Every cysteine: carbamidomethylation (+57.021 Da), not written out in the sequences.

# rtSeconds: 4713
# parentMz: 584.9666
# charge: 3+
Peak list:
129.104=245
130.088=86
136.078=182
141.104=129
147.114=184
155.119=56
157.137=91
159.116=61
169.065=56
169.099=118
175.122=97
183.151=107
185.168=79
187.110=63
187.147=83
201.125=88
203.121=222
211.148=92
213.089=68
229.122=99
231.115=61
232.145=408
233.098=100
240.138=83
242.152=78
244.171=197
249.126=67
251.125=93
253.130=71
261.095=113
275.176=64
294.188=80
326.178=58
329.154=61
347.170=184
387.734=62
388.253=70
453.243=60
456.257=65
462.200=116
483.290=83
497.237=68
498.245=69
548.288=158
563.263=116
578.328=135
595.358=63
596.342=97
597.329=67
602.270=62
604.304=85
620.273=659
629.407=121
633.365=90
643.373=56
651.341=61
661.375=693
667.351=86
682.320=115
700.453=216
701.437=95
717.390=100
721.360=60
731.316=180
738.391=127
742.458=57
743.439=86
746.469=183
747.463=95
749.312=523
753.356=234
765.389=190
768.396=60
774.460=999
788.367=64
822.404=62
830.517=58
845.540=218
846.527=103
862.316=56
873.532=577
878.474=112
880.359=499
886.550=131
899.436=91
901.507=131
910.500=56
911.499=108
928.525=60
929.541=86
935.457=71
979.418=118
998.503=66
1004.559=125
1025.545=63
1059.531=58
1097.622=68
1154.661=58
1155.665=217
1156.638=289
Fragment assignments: {"175.122": "y1 +R", "232.145": "y2 +G", "347.170": "y3 +D", "462.200": "y4 +D", "620.273": "y6 +GT", "749.312": "y7 +E", "880.359": "y8 +M", "979.418": "y9 +V", "548.288": "b4", "661.375": "b5 +L", "774.460": "b6 +L", "387.734": "b6(2+)", "873.532": "b7 +V", "1004.559": "b8 +M", "602.270": "y6-H2O", "731.316": "y7-H2O", "651.341": "y12-NH3(2+)", "643.373": "b5-H2O", "746.469": "a6", "845.540": "a7", "136.078": "imm Y"}
Putative IDs:
* RDYLLLVMEGTDDGR: high, 99%
Modified residues: none | Chemical formula: C74H121N21O26S | Calculated mass: 1751.8512 Da | Precursor error: +15.2 ppm | Share of listed intensity explained: 44% | Bonds covered: 10 of 14 | Order taken from the database: R1-L4, G10-T11

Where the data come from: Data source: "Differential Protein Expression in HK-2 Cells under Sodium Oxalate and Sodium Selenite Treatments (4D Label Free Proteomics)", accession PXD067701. The sample was taken from Homo sapiens. Sample conditions: strain: HK-2; material: cells; treatment: sodium oxalate. Cleavage enzyme: trypsin. MS instrument: Q Exactive | fragmentation: HCD.